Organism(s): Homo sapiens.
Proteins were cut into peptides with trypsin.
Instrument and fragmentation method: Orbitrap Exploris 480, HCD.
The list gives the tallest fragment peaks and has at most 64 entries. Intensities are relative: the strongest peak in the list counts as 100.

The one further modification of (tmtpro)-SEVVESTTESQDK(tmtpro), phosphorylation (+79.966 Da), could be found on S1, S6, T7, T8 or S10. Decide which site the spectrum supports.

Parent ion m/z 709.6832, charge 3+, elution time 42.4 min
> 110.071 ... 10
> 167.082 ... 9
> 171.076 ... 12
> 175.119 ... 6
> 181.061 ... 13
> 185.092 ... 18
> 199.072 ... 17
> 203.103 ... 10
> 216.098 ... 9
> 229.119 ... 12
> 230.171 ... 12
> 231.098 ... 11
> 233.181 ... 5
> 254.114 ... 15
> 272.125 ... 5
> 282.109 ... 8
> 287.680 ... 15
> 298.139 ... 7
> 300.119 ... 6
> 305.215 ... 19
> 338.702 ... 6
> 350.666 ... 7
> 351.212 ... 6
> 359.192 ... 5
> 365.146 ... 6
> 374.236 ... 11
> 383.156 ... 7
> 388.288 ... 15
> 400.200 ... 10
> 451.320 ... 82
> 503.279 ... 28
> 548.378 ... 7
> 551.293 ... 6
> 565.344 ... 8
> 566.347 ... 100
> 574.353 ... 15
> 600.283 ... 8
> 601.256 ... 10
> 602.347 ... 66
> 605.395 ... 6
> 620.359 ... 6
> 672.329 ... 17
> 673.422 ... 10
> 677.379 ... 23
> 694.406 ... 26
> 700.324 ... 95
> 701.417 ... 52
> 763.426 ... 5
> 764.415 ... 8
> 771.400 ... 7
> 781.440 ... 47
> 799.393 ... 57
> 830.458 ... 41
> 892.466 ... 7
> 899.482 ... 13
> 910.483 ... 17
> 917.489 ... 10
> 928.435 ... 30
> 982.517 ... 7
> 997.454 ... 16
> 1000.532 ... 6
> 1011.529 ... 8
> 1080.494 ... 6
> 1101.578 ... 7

The modification is located at S1, i.e. (tmtpro)-S(ph)EVVESTTESQDK(tmtpro). The observation of b3 at 700.324, b4 at 799.393 and b5 at 928.435 is consistent with S1 and inconsistent with S6. On the basis of b3 at 700.324, b4 at 799.393 and b5 at 928.435, the site that fits is S1, not T7. The signal assigned to b3 at 700.324, b4 at 799.393 and b5 at 928.435 is compatible with S1 and not with T8.

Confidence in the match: near certain
Peak identities:
185.092,int. TT-18
203.103,int. TT
216.098,int. SQ
229.119,int. EV
231.098,int. TE
305.215,cleaved tag
338.702,y3-18^2
451.320,y1
503.279,b2-98
566.347,y2
601.256,b2
602.347,b3-98
672.329,a3
677.379,y3-17
694.406,y3
700.324,b3
701.417,b4-98
763.426,y4-18
764.415,y4-17
771.400,a4
781.440,y4
799.393,b4
830.458,b5-98
892.466,y5-18
910.483,y5
917.489,b6-98
928.435,b5
997.454,b6-18
1011.529,y6